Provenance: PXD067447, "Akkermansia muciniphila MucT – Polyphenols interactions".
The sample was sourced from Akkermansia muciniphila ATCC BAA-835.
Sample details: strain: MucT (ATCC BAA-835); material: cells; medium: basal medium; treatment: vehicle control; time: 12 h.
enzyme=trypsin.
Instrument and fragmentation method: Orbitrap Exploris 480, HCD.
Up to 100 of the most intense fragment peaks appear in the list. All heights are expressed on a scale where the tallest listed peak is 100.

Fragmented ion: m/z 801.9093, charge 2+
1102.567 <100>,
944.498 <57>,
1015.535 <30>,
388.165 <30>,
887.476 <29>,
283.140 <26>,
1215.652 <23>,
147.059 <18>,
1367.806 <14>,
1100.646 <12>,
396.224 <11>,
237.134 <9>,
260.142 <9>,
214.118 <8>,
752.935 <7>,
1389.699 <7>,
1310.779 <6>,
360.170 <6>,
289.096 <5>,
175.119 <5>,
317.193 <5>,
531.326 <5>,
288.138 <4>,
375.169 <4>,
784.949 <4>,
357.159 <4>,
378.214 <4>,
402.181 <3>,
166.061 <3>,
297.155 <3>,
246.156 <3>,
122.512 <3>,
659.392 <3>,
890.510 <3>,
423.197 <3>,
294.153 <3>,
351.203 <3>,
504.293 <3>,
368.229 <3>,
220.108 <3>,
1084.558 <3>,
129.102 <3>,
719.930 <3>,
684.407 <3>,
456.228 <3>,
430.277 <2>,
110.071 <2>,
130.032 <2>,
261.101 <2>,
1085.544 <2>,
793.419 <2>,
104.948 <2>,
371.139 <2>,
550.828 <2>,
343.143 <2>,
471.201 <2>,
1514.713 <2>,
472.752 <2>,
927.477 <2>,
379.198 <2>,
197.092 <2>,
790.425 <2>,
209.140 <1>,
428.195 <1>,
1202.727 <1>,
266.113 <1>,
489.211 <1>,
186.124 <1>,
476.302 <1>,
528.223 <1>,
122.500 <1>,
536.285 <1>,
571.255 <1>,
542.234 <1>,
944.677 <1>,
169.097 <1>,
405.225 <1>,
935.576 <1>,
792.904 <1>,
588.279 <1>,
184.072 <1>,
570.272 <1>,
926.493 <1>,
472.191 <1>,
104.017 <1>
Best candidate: VNC(pam)ISAGPMQTLAAR
Conf.: 90%
Monoisotopic mass: 1601.8018 Da; Intensity explained: 66%; Backbone bonds with an ion: 12 of 14; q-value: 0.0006; From protein: Enoyl-[acyl-carrier-protein] reductase [NADH] (Amuc_1642, B2UM18); Position in protein: 188-202; Organism: Akkermansia muciniphila; Order not shown by the fragments: V1-N2, M9-Q10
Labelled peaks:
ion	m/z
y1	175.12
a2	186.12
b2-NH3	197.09
b2	214.12
y2	246.16
internal C(pam)I-CO	260.14
internal NC(pam)-CO	261.10
internal C(pam)I	288.14
internal NC(pam)	289.10
y3	317.19
internal PMQ	357.16
a3	360.17
b3-NH3	371.14
internal C(pam)IS	375.17
b3	388.17
internal NC(pam)I	402.18
y4	430.28
y9²⁺	472.75
internal NC(pam)IS	489.21
y5	531.33
b5-H2O	570.27
b5-NH3	571.26
b5	588.28
y7	790.43
precursor-H2O²⁺	792.90
y8	887.48
y9-H2O	926.49
y9-NH3	927.48
y9	944.50
y10	1015.54
y11-H2O	1084.56
y11-NH3	1085.54
y11	1102.57
y12	1215.65
y13	1389.70